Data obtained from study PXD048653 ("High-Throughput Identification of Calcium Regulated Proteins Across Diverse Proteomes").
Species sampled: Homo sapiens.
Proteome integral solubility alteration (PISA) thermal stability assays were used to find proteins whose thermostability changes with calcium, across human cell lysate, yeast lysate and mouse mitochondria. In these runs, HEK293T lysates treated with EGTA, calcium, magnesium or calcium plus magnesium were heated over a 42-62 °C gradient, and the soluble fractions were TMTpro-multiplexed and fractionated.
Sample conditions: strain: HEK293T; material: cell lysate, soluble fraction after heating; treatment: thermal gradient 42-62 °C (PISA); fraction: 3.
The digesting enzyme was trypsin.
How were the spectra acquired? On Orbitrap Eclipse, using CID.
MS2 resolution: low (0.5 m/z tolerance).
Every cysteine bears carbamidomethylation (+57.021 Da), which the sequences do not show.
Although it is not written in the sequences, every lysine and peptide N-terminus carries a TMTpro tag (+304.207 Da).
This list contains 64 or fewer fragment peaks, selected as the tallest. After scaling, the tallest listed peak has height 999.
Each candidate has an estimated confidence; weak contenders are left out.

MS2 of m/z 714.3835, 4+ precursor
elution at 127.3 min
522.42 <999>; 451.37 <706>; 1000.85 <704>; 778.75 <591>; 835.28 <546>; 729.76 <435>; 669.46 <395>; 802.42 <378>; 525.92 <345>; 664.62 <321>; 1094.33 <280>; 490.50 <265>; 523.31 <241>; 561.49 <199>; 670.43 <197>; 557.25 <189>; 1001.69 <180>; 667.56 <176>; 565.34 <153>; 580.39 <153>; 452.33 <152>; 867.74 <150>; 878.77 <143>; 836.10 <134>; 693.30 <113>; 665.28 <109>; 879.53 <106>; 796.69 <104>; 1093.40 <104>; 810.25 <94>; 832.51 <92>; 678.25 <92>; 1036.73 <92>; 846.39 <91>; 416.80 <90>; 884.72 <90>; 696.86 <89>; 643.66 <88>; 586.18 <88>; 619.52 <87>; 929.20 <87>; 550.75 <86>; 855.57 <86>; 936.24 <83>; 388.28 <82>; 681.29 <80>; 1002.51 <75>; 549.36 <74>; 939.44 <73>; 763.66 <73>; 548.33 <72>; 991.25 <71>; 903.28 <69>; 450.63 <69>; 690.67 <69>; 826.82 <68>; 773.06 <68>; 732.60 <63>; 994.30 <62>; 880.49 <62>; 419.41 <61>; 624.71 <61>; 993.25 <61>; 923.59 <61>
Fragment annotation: 451.37 (y1), 522.42 (y2), 669.46 (y3), 855.57 (y4), 810.25 (y8++), 867.74 (y9++), 903.28 (y10++), 832.51 (b5), 525.92 (b7++), 561.49 (b8++), 835.28 (b10++), 878.77 (b11++), 936.24 (b12++), 1000.85 (b13++), 452.33 (y1 iso1), 523.31 (y2 iso1), 670.43 (y3 iso1)
Shortlist:
  LLDDAM[Oxidation]AADKSDEWFAK	near certain
Calculated monoisotopic mass: 2853.5040 Da
Precursor mass error: +0.3 ppm
Share of listed intensity explained: 46%
Bonds covered: 11 of 16
Protein: Glyoxalase domain-containing protein 4 (GLOD4, Q9HC38)
Location: 289-305
Measured neutral mass: 2853.505 Da
Order taken from the database: L1-A5, M6-A7